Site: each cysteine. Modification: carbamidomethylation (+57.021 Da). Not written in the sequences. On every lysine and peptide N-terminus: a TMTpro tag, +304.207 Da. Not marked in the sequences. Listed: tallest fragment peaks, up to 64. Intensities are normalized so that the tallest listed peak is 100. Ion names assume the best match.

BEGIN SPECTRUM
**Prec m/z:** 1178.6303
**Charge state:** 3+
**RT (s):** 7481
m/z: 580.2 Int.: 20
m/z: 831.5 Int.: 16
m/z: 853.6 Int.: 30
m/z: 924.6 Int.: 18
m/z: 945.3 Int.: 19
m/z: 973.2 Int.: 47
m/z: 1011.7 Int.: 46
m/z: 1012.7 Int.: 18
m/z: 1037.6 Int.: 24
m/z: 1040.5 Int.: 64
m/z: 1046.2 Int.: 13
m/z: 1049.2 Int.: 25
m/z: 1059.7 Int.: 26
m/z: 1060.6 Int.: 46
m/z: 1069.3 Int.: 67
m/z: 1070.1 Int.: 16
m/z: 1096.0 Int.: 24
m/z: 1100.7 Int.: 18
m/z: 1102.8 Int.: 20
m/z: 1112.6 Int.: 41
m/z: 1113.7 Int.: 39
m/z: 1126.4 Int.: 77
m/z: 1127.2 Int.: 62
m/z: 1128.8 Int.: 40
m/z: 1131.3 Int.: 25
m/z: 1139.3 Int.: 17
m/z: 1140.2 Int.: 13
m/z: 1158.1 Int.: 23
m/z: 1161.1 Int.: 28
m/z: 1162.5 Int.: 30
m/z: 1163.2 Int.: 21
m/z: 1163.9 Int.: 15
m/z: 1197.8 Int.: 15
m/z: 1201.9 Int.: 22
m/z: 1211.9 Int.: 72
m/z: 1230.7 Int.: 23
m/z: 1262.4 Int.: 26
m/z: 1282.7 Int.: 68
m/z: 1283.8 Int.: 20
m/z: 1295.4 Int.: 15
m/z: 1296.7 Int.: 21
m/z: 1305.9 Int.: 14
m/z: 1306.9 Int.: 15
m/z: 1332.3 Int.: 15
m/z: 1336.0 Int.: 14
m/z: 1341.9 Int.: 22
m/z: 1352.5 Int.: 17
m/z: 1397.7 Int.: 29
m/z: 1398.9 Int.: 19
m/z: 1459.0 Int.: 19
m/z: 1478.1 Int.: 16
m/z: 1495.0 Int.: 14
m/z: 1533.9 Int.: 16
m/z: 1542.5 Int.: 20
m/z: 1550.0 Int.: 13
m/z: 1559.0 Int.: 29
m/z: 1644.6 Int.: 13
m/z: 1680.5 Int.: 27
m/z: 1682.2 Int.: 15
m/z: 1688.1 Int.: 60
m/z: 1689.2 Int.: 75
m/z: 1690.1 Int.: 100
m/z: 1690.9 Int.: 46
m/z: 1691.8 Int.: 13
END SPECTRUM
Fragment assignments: 580.2 -> y2 +EK, 853.6 -> y5 +GSE, 924.6 -> y6 +A, 1112.6 -> y8 +TS, 1282.7 -> y10 +AV, 1397.7 -> y11 +D, 1037.6 -> y14^2+ +EKD, 1295.4 -> y19^2+, 1352.5 -> y20^2+ +N, 1459.0 -> y22^2+ +NV, 1559.0 -> y24^2+ +EA, 831.5 -> b5, 1230.7 -> b9, 1069.3 -> b14^2+, 1126.4 -> b15^2+ +D, 1162.5 -> b16^2+ +A, 1262.4 -> b18^2+ +VT, 1305.9 -> b19^2+ +S, 1478.1 -> b23^2+, 1542.5 -> b24^2+ +E, 1550.0 -> y24-H2O^2+, 1332.3 -> b20-H2O^2+, 973.2 -> y13^2+ or y22^3+, 1011.7 -> y7 or b13^2+, 1211.9 -> b17^2+ or y9, 1283.8 -> y10 iso1, 1398.9 -> y11 iso1
Likeliest peptide: IEANVNSVVTEEKDDAVTSAGSEEK
Match probability: 99%
Modified residues: only the fixed ones
Theoretical neutral mass: 3532.8566 Da
Precursor mass error: +3.5 ppm
Explained intensity: 44%
Backbone bonds with an ion: 15 of 24
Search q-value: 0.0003
Protein: Biorientation of chromosomes in cell division protein 1-like 1 (BOD1L1, Q8NFC6)
Location: 1638-1662
Species: Homo sapiens
Precursor neutral mass: 3532.869 Da
Order not fixed by the main ion series: E2-A3, N4-V5, S7-V9, T10-E11, E12-D14, G21-E23

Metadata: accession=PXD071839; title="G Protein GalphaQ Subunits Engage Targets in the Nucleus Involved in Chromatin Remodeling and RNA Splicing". Species sampled: Homo sapiens. The sample: strain: HEK293A; material: cells; extract: streptavidin pulldown of biotinylated proteins; multiplexed conditions: Galphaq(Q209L)-TurboID, Galphaq(wild type)-TurboID, TurboID-CaaX control. Proteolysis was carried out with trypsin. Mass spectrometer Orbitrap Fusion, fragmentation CID. MS2 resolution: low (0.5 m/z tolerance).